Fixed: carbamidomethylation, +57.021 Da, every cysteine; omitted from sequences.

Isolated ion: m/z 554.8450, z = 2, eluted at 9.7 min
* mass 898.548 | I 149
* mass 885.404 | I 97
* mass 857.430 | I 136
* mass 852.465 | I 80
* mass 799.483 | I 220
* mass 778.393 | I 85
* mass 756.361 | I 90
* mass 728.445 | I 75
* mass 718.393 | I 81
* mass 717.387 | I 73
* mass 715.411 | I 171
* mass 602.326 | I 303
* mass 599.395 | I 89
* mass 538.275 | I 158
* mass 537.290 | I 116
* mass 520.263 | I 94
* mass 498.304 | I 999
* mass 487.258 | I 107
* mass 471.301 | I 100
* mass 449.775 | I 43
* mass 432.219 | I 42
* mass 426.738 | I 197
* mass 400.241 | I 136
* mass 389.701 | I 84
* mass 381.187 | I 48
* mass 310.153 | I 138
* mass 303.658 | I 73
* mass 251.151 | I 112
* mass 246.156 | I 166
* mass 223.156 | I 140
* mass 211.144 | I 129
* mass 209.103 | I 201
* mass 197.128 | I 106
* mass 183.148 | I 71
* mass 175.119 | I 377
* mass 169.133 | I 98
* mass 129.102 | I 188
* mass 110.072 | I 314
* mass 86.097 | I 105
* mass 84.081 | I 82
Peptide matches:
#1 IPVAEKAKPR	confident, 99%
Modified residues: none; Elemental formula: C50H89N15O13; Monoisotopic mass: 1107.6764 Da; Matched intensity: 46%; Bonds covered: 7 of 9; From protein: Molecular chaperone Hsp18 (Small heat shock protein) (Hsp18, Q0RIJ5); Position in protein: 118-127; Protein's organism: Frankia alni
Explained peaks:
  498.30 y9++
  175.12 y1
  799.48 y7
  898.55 y8
  400.24 y7++
  211.14 b2
  197.13 internal PV
  86.10 immonium L/I
  471.30 y4
  169.13 internal PV-CO
  599.40 y5
  84.08 immonium K-NH3
  728.45 y6
  183.15 a2
  449.78 y8++
Another precursor seems to contribute: KEHIAVGEAR/2 at m/z 555.31, with y2 246.16, y4 432.22, y6 602.33, y7 715.41, y8 852.47

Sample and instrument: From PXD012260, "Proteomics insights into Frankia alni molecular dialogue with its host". Sample source (organism): Frankia alni ACN14a. Sample conditions: strain: ACN14a. Protein digestion was performed with trypsin. Spectra from Q Exactive.